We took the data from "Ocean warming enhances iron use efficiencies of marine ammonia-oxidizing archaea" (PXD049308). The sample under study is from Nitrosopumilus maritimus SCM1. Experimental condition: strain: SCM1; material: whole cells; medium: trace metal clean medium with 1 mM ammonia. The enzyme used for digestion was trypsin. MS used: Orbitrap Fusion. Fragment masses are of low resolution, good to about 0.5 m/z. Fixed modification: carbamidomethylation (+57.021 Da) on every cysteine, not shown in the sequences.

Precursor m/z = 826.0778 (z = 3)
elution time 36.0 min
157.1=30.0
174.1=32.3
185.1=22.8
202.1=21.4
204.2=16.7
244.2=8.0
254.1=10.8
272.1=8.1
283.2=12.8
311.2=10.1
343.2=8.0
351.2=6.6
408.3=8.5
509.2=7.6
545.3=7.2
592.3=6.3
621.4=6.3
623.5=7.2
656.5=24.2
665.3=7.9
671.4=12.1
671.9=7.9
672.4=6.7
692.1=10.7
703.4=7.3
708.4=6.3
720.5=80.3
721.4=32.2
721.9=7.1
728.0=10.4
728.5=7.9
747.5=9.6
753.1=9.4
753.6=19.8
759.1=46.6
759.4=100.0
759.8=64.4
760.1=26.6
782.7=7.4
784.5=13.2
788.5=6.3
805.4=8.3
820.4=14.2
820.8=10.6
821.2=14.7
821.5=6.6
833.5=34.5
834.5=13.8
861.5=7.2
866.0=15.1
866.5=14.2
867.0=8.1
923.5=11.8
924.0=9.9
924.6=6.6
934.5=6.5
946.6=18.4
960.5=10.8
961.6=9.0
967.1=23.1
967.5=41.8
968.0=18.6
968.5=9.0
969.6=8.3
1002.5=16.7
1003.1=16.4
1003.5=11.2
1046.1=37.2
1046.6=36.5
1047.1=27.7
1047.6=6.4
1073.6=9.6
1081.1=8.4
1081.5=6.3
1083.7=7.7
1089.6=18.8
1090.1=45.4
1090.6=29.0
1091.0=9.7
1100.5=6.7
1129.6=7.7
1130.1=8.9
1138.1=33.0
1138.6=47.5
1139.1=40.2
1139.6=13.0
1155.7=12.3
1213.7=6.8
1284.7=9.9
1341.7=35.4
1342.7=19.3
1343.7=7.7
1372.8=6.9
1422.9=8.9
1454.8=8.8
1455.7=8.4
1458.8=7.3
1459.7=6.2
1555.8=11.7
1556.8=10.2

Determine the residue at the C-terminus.
K (lysine).

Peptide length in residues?
The peptide is 24 residues long.

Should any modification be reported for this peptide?
The answer is no.

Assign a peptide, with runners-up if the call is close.
NSPSSASDYLLGSNHILPTNGFGK - almost certain

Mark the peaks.
174.1 (a2), 185.1 (b2-NH3), 202.1 (b2), 204.2 (y2), 351.2 (y3), 408.3 (y4), 623.5 (y6), 671.4 (y13(2+)), 703.4 (y7-NH3), 720.5 (y7), 721.4 (y7 iso1), 728.0 (y14(2+)), 759.4 (y22(3+)), 784.5 (y15(2+)), 820.4 (parent-H2O(3+)), 833.5 (y8), 834.5 (y8 iso1), 866.0 (y16(2+)), 923.5 (y17(2+)), 946.6 (y9), 967.1 (y18(2+)), 1002.5 (y19(2+)), 1046.1 (y20(2+)), 1083.7 (y10), 1089.6 (y21(2+)), 1138.1 (y22(2+)), 1284.7 (y12), 1341.7 (y13), 1342.7 (y13 iso1), 1454.8 (y14), 1455.7 (y14 iso1)

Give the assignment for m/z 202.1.
The ion at m/z 202.1 is b2, corresponding to the first 2 residues (NS), charge 1+.